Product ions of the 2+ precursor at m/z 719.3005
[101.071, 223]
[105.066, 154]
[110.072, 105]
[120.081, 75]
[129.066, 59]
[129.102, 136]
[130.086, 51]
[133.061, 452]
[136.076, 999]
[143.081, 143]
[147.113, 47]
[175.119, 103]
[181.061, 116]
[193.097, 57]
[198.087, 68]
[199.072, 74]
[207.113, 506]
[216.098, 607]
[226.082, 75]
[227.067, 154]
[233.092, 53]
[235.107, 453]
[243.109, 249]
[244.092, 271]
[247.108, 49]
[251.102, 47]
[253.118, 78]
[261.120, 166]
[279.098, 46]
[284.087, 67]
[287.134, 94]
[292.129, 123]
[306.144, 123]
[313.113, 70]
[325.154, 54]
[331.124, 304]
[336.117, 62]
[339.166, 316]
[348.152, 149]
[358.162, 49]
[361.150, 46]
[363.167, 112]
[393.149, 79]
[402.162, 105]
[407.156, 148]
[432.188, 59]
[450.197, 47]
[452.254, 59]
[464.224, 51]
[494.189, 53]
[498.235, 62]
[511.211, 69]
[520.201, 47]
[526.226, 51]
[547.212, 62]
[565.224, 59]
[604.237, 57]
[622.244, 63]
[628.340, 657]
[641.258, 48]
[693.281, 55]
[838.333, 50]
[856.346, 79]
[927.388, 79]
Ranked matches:
#1 AYAGYDSQAYSQN | 99%
Modified residues: none
Theoretical neutral mass: 1436.5844 Da
Error: +1.4 ppm
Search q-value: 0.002
Observed mass: 1436.586 Da
Residues the ladder does not order: A1-Y2, S7-Q8
Marked peaks: immonium Q at 101.071 | internal AG at 129.066 | y1 at 133.061 | immonium Y at 136.076 | internal SQ-H2O at 198.087 | a2 at 207.113 | internal SQ at 216.098 | internal YS-H2O at 233.092 | b2 at 235.107 | y2-H2O at 243.109 | y2-NH3 at 244.092 | internal YS at 251.102 | y2 at 261.120 | internal YD at 279.098 | internal SQA at 287.134 | internal YAG at 292.129 | b3 at 306.144 | y3-NH3 at 331.124 | internal GYD at 336.117 | y3 at 348.152 | b4 at 363.167 | internal DSQA at 402.162 | internal AGYD at 407.156 | internal SQAY at 450.197 | y4-NH3 at 494.189 | a5 at 498.235 | y4 at 511.211 | b5 at 526.226 | y5-NH3 at 565.224 | b6 at 641.258 | y6-NH3 at 693.281 | b8-H2O at 838.333 | b8 at 856.346 | b9 at 927.388

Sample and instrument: The biological source of the sample is Drosophila melanogaster. The digest was prepared with trypsin. Acquisition details: instrument Q Exactive, fragmentation HCD.